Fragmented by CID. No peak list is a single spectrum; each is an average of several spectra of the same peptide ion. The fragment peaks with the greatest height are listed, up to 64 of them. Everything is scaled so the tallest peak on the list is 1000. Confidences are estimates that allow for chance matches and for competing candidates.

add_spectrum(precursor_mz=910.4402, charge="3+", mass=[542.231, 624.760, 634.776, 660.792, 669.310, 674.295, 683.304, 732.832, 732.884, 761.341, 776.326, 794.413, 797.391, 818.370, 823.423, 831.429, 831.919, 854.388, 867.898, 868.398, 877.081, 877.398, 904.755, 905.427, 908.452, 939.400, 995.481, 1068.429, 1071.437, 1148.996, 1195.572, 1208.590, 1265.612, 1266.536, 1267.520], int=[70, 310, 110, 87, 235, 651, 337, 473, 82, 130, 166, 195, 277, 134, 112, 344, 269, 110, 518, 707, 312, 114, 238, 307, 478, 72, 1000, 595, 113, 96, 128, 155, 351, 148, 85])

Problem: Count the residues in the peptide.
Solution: 24 residues long.

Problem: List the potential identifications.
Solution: HSLGM[Oxidation]SFYEPTVVGNVSNDMLLFR, probability 0.99

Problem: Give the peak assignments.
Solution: 794.413 [y6]; 908.452 [y7]; 995.481 [y8]; 1208.590 [y10]; 1265.612 [y11]; 831.429 [y15^2]; 542.231 [b5]; 776.326 [b7]; 939.400 [b8]; 1068.429 [b9]; 1266.536 [b11]; 683.304 [b12^2]; 732.832 [b13^2]; 761.341 [b14^2]; 818.370 [b15^2]; 867.898 [b16^2]; 624.760 [b11-H2O^2]; 674.295 [b12-H2O^2]; 904.755 [precursor-NH3^3]; 831.919 [y15^2 iso1]; 868.398 [b16^2 iso1]; 1267.520 [b11 iso1]

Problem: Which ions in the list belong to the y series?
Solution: y6, y7, y8, y10, y11 and y15.

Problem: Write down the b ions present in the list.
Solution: b5, b7, b8, b9, b11, b12, b13, b14, b15 and b16.